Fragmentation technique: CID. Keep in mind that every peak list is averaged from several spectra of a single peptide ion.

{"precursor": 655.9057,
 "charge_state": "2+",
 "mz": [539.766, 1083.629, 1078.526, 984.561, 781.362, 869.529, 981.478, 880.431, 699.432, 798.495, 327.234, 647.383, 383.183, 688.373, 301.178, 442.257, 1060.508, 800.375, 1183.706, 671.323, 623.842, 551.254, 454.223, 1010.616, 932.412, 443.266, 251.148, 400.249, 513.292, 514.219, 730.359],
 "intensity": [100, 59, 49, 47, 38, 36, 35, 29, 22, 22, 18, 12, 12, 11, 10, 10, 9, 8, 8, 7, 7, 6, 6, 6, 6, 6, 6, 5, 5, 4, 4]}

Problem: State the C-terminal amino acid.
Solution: Lysine, i.e. K.

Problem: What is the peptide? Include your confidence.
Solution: KVVN(+0.98)AVSVIVGPK [99%]

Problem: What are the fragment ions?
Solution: 301.178: y3; 327.234: b3; 400.249: y4; 442.257: b4; 443.266: b4 isotope; 513.292: b5; 647.383: p-NH3 2+; 699.432: y7; 798.495: y8; 869.529: y9; 984.561: y10; 1010.616: b10; 1083.629: y11

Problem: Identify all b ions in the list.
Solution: b3, b4, b5 and b10.

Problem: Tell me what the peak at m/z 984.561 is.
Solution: The m/z 984.561 peak is y10, meaning the last 10 residues (NAVSVIVGPK), charge 1+.

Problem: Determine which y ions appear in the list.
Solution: y3, y4, y7, y8, y9, y10 and y11.